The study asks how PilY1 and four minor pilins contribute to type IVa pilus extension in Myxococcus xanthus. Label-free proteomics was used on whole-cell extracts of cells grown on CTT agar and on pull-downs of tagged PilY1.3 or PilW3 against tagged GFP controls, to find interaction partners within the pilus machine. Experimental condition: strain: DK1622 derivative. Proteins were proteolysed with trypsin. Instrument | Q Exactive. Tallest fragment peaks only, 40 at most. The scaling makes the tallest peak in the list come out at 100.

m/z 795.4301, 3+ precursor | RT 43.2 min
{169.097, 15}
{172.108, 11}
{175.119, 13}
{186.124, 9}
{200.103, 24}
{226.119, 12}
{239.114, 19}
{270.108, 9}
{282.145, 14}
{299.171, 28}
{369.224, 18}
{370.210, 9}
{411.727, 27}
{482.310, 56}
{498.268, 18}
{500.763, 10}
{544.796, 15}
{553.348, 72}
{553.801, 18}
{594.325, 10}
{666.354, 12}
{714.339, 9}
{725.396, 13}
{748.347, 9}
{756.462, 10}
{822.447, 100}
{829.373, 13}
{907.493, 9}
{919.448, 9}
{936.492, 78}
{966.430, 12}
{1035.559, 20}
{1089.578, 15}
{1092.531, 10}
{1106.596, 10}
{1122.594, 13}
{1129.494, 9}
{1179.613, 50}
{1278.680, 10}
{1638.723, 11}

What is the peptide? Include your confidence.
QAVAGKPAPASGAVGSVNPGDAPPLR
How sure: 0.99

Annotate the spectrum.
y1 +R: 175.119
y4 +PPL: 482.310
y5 +A: 553.348
y7 +GD: 725.396
y8 +P: 822.447
y8++: 411.727
y9 +N: 936.492
y11 +SV: 1122.594
y12 +G: 1179.613
y13 +V: 1278.680
b2 +QA: 200.103
b3 +V: 299.171
b4 +A: 370.210
b12: 1035.559
b13 +A: 1106.596
b13++: 553.801
b3-NH3: 282.145
b13-NH3: 1089.578
b13-H2O++: 544.796
b14-H2O++: 594.325
b16-H2O++: 666.354
a2: 172.108
internal-PA: 169.097
internal-GK: 186.124
internal-PGD: 270.108

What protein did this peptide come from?
Glycosyl transferase, group 2 family protein (MXAN_4619, Q1D3I6), residues 726 to 751.